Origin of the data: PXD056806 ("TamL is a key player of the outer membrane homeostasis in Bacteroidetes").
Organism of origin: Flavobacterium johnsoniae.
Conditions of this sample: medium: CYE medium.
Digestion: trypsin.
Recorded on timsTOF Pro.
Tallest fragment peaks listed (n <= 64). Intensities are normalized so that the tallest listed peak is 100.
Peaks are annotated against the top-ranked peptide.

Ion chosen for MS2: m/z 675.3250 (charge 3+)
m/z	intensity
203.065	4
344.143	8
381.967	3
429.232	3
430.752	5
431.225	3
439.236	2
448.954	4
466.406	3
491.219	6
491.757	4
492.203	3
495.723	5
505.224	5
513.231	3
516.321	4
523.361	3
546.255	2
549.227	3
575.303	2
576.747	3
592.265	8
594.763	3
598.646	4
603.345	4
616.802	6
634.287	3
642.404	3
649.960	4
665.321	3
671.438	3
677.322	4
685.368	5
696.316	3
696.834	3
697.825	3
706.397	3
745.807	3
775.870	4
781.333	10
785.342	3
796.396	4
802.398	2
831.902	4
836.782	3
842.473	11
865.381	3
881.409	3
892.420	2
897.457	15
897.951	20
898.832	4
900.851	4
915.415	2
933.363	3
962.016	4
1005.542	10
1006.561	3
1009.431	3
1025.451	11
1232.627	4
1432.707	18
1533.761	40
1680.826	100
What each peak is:
a2: 203.065
b3: 344.143
b4: 491.219
y4: 516.321
b5: 592.265
y15(3+): 598.646
y5: 603.345
y10(2+): 616.802
y14-18(2+): 831.902
y15(2+): 897.457
y15(2+) M+1: 897.951
y12: 1432.707
y13: 1533.761
y14: 1680.826
Match: DDIFTSIHVDDYSLEVR
Certainty: probable
Modifications: none | Formula: C89H134N22O32 | Calculated monoisotopic mass: 2022.9535 Da | Share of listed intensity explained: 56% | Backbone bonds with an ion: 7 of 16 | Species: Flavobacterium johnsoniae | Observed mass: 2022.953 Da